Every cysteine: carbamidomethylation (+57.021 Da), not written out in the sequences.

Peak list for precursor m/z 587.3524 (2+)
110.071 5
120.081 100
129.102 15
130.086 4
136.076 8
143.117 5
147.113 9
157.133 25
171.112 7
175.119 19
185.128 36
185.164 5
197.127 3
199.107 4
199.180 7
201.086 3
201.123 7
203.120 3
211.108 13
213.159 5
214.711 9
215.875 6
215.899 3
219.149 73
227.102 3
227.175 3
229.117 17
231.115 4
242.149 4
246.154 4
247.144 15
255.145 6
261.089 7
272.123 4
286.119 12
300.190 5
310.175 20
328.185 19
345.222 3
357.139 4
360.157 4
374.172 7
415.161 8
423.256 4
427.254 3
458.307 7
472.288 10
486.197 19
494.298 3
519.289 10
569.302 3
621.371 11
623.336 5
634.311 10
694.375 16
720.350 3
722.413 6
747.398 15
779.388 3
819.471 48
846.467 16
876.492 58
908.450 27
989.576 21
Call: LALGPTYLVAR (confidence 99%)
PTMs: none | Calculated mass: 1172.6917 Da | Precursor mass error: -1.3 ppm | Bonds covered: 9 of 10 | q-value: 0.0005 | Observed mass: 1172.690 Da | Order not shown by the fragments: L1-A2
Fragment assignments: {"y1": 175.119, "y2": 246.154, "y3": 345.222, "y4": 458.307, "y5": 621.371, "y6": 722.413, "y7": 819.471, "y8": 876.492, "y9": 989.576, "b2": 185.128, "a2": 157.133, "int ALG": 242.149, "imm. Y": 136.076}

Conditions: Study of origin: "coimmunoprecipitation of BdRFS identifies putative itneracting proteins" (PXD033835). Taxonomy: Brachypodium distachyon. The sample: material: leaf; health: healthy; extract: co-immunoprecipitation eluate, in-gel trypsin digest. Proteins were subjected to digestion with trypsin. Instrument for these spectra: Q Exactive HF. Note that fragments of known charge are reported as if singly charged.